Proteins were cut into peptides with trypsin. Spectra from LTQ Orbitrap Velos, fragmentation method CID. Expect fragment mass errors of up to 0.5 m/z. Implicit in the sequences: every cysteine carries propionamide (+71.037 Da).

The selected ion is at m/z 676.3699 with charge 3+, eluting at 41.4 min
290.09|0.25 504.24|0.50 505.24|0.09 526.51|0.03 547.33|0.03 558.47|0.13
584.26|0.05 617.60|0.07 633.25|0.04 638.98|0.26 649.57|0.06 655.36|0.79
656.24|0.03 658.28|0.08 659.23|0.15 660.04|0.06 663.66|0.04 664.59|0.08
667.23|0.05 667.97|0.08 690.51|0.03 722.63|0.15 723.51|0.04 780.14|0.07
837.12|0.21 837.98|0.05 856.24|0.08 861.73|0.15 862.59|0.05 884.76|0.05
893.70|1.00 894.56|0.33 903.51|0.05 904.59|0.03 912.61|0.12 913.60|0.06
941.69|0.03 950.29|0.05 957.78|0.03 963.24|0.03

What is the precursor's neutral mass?
M = (m/z − 1.00728) × 3 = 2026.088 Da.

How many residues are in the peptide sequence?
The peptide is 18 residues long.

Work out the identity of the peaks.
{"903.51": "y8", "722.63": "y13(2+)", "780.14": "y14(2+)", "837.12": "y15(2+)", "893.70": "y16(2+)", "957.78": "y17(2+)", "638.98": "y17(3+)", "584.26": "b5", "856.24": "b15(2+)", "504.24": "b9-H2O(2+)", "558.47": "y10(2+) or y15(3+)", "912.61": "b16(2+) or b8", "904.59": "y8 isotope"}

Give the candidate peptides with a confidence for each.
IKLNDNVDIVGM[Oxidation]RPEIGK 99%